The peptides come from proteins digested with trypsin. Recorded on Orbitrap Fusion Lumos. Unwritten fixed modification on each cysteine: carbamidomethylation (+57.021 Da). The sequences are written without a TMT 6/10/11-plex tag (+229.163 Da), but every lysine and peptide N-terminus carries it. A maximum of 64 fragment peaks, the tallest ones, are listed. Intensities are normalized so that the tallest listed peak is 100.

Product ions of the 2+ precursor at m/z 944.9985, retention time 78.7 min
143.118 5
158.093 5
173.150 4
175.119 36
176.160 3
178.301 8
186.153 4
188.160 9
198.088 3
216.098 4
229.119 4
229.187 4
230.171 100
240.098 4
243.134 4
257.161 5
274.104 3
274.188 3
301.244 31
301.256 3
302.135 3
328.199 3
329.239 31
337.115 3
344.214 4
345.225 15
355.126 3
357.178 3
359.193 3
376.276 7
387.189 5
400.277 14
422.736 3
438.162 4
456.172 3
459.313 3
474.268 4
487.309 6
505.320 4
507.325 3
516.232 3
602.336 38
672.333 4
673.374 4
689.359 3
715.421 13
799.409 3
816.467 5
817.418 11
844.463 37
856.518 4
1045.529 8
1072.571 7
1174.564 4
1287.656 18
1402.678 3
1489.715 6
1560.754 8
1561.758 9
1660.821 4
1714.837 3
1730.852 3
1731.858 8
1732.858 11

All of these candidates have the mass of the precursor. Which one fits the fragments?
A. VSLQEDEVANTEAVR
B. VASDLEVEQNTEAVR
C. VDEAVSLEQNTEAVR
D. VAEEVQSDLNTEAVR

Select B (VASDLEVEQNTEAVR). Tally of matched b and y ions: 8 for A, 19 for B, 10 for C and 10 for D.

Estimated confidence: firm, 99%
Ion assignments:
175.119	y1
274.188	y2
345.225	y3
474.268	y4
689.359	y6
817.418	y7
1045.529	y9
1174.564	y10
1287.656	y11
1402.678	y12
1489.715	y13
1560.754	y14
329.239	b1
400.277	b2
487.309	b3
602.336	b4
715.421	b5
844.463	b6
1072.571	b8
158.093	y1-NH3
257.161	y2-NH3
328.199	y3-NH3
672.333	y6-NH3
799.409	y7-H2O
301.244	a1
459.313	a3
816.467	a6
198.088	int(NT-H2O)
216.098	int(NT)
229.119	int(DL)
243.134	int(LE)
274.104	int(ASD)
302.135	int(TEA)
357.178	int(VEQ)
387.189	int(ASDL)
230.171	whole tag
1561.758	y14 13C